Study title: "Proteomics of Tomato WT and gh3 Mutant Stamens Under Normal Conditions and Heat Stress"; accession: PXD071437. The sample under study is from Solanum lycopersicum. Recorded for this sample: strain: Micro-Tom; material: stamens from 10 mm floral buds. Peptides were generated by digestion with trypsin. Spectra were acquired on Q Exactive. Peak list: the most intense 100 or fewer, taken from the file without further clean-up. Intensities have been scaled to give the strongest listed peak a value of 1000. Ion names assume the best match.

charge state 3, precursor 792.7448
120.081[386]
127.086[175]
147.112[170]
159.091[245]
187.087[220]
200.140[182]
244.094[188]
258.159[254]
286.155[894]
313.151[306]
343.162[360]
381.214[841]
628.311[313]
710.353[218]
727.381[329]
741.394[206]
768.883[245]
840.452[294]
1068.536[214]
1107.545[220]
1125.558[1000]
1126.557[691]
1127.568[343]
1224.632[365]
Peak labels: 147.112 = y1+ +K, 381.214 = y3+ +SF, 1068.536 = y9+, 1125.558 = y10+ +G, 1224.632 = y11+ +V, 768.883 = y14++ +PSQ, 286.155 = b2+ +VW, 628.311 = b5+ +VDQ, 727.381 = b6+ +V, 840.452 = b7+ +L, 1107.545 = y10-H2O+, 710.353 = b6-NH3+, 258.159 = a2+, 244.094 = DQ internal, 313.151 = PSQ internal, 343.162 = VDQ internal, 120.081 = F immonium, 159.091 = W immonium, 1126.557 = y10+ iso1, 1127.568 = y10+ iso2
Call: VWVDQVLPSQVGSDSWLVSFK [0.90]
Modified residues: none; Molecular formula: C111H166N26O32; Calculated mass: 2375.2161 Da; Precursor error: -1.5 ppm; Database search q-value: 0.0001; Protein: Sucrose-phosphatase (LOC543710, Q84ZX6); Position in protein: 353-373; Organism: Solanum lycopersicum; Observed mass: 2375.213 Da; Order taken from the database: V1-W2, V3-Q5, P8-Q10, S13-V18, S19-F20